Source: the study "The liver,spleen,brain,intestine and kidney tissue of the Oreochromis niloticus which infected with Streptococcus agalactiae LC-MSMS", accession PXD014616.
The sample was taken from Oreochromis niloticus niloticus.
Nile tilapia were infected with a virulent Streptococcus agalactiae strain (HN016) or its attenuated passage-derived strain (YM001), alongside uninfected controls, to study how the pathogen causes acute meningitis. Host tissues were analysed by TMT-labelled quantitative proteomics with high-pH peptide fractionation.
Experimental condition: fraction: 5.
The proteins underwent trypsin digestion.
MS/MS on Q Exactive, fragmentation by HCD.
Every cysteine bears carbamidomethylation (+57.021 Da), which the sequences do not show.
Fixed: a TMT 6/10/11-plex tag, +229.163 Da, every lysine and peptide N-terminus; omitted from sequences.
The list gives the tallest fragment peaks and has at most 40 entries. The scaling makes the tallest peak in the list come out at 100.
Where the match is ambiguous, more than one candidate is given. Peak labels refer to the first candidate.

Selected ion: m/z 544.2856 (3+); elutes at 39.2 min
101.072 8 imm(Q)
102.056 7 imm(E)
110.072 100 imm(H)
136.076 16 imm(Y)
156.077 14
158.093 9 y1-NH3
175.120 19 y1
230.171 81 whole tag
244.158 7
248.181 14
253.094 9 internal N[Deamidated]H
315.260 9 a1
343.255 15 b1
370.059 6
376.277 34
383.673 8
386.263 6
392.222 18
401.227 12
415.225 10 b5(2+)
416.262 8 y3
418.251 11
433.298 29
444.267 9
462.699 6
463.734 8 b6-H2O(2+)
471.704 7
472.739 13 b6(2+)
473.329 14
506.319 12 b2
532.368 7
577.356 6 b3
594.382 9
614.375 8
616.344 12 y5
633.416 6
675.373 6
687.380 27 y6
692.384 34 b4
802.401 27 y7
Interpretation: IYAN[Deamidated]HDAAEQLR (0.99)
Elemental formula: C68[13C]4H112N19[15N]O23; Calculated monoisotopic mass: 1629.8314 Da; Explained intensity: 65%; Backbone bonds with an ion: 9 of 11; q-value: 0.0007; Protein: Inter-alpha-trypsin inhibitor heavy chain 2 (ITIH2, A0A669C0R3); Protein positions: 479-490; Organism: Oreochromis niloticus; Neutral mass: 1629.835 Da; Residues whose order the peaks leave open: A8-E9, Q10-L11